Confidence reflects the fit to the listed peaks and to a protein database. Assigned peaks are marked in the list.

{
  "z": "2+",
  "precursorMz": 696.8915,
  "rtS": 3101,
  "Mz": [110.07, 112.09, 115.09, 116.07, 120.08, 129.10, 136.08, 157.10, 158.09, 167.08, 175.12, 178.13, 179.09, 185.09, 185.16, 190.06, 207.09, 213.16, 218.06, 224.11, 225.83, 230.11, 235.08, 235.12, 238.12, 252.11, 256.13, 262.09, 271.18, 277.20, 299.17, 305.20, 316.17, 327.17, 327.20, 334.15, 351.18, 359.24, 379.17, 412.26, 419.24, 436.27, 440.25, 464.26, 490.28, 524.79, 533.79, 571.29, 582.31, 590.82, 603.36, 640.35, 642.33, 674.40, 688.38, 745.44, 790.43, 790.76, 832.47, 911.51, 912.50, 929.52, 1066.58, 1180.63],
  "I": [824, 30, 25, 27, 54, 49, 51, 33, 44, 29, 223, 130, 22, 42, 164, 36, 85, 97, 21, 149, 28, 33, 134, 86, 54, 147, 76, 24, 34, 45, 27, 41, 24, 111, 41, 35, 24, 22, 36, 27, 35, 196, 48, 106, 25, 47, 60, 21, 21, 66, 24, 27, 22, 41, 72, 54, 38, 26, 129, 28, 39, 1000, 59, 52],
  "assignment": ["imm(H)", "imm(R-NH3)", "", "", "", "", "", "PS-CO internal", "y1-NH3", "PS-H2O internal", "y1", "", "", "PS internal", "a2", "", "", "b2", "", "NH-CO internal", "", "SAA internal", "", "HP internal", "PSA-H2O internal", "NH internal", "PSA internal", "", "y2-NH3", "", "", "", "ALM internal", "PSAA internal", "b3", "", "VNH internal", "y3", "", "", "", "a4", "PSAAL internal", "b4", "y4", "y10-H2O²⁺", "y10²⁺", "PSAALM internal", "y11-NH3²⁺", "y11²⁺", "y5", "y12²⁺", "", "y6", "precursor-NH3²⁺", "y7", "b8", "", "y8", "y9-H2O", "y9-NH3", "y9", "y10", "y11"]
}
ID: IVNHPSAALMALR (secure, 99%)
PTMs: none; Formula: C61H105N19O16S; Error: -1.6 ppm; Protein: AT-rich interactive domain-containing protein 2 (ARID2, Q68CP9); Taxon: Homo sapiens; Termini: one end was not made by the enzyme

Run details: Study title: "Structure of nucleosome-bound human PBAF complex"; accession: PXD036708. Origin (species): Homo sapiens. Sample details: strain: Expi293F; material: purified recombinant PBAF complex bound to acetylated nucleosome; treatment: DSS cross-linking with ADP-BeF3. Cleavage enzyme: trypsin. Spectra from Q Exactive, fragmentation method HCD.